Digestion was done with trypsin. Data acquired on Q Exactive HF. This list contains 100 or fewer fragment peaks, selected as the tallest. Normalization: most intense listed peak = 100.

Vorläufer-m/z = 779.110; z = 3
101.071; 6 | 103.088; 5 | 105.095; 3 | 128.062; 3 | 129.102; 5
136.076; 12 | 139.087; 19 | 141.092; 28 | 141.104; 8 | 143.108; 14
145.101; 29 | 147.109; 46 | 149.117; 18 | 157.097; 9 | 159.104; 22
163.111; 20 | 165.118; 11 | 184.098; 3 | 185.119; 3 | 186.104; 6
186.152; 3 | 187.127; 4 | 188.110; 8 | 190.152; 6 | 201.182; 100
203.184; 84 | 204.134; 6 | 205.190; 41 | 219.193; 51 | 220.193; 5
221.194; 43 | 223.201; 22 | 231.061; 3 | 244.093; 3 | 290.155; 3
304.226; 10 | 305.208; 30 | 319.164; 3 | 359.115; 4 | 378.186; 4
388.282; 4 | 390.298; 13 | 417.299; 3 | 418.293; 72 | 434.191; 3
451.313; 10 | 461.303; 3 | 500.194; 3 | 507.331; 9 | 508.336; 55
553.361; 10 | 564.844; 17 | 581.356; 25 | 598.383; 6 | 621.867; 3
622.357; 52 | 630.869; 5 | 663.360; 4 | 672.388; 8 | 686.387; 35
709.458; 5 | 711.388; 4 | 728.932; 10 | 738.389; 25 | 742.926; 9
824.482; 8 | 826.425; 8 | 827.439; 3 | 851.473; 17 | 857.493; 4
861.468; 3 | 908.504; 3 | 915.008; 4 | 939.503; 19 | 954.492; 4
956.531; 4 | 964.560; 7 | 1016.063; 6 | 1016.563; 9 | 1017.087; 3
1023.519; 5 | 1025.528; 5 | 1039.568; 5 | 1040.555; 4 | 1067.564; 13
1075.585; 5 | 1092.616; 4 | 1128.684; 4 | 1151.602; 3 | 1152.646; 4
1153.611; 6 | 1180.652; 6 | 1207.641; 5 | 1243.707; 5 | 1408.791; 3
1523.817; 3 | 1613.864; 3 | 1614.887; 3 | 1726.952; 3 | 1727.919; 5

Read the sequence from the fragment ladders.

The precursor sits at m/z 779.110 with charge 3+, so the neutral mass is 2334.308 Da.

The y-ion series, read from the C-terminus, with a start of 19.018 (water plus a proton):
y1 451.313: +432.295 = K(+304.21)
y2 508.336: +57.023 = G
y4 738.389: +230.053 = perhaps D + D
y5 851.473: +113.084 = L/I
y6 964.560: +113.087 = L/I
y7 1092.616: +128.056 = Q
y8 1207.641: +115.025 = D
From the end of the y ladder to the whole peptide (MH+): 1127.67 = a gap (residues unknown)

b ions, from the N-terminus, starting at a proton (1.007):
b1 418.293: +417.286 = L/I with the terminal +304.21
b2 581.356: +163.063 = Y
b4 1128.684: +547.328 = a gap consistent with D + K(+304.21)
b5 1243.707: +115.023 = D

Together the steps give [+304.2054]-LY<547.328>DQLL<230.053>GK[+304.2054], with each open stretch written as its mass. I and L are not distinguished.

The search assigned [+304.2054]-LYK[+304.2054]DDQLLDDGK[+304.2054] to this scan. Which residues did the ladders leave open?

- K[+304.2054]D: calculated 547.327, observed 547.328
- DD: calculated 230.054, observed 230.053
Whole peptide: calculated 2334.320 Da, measured 2334.308.

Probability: 99%
Peak identities: [(451.313, "y1"), (508.336, "y2"), (738.389, "y4"), (851.473, "y5"), (964.560, "y6"), (1092.616, "y7"), (1207.641, "y8"), (418.293, "b1"), (581.356, "b2"), (507.331, "b3++"), (1128.684, "b4"), (564.844, "b4++"), (1243.707, "b5"), (622.357, "b5++"), (686.387, "b6++"), (742.926, "b7++"), (1075.585, "y7-NH3"), (390.298, "a1"), (553.361, "a2"), (359.115, "int DDQ"), (663.360, "int K[+304.2054]DD"), (826.425, "int YK[+304.2054]DD"), (101.071, "imm(Q)"), (136.076, "imm(Y)"), (305.208, "whole tag")]